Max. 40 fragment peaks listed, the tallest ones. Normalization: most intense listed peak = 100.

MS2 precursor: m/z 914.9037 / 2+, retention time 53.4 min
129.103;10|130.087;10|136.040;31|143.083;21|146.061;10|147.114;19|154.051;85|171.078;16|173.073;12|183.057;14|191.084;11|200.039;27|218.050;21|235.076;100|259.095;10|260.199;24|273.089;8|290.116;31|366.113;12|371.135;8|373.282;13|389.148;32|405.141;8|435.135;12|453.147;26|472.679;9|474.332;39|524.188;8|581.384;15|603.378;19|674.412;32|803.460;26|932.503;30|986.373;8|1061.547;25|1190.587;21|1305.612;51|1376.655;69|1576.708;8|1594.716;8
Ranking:
1) SM(ox)W(diox)ADEEEEAETLLK, 0.90
Precursor error: +11.4 ppm | Intensity explained: 70% | Bonds covered: 13 of 14 | From protein: Structure-specific endonuclease subunit SLX4 (SLX4, Q8IY92) | Protein positions: 821-835 | Residues the ladder does not order: S1-M2
Peaks accounted for: 235.076 = b2, 1376.655 = y12, 1305.612 = y11, 474.332 = y4, 674.412 = y6, 389.148 = b3-CH4SO, 290.116 = int(W(diox)A), 932.503 = y8, 803.460 = y7, 453.147 = b3, 1061.547 = y9, 260.199 = y2, 1190.587 = y10, 603.378 = y5, 147.114 = y1, 171.078 = b2-CH4SO, 373.282 = y3, 366.113 = int(M(ox)W(diox)), 435.135 = b3-H2O, 129.103 = y1-H2O, 259.095 = int(EE), 130.087 = y1-NH3, 1576.708 = y13-H2O, 1594.716 = y13, 524.188 = b4, 405.141 = int(W(diox)AD)

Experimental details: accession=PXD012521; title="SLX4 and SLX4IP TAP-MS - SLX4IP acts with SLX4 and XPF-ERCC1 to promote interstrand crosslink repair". In terms of species, the sample is from Homo sapiens. Sample details: strain: HEK293T; material: cells; treatment: mitomycin C; dose: 100 ng/ml; time: 24 h; extract: tandem affinity purification (streptavidin and S-protein beads). Peptides were generated by digestion with trypsin. Acquired on Q Exactive with HCD.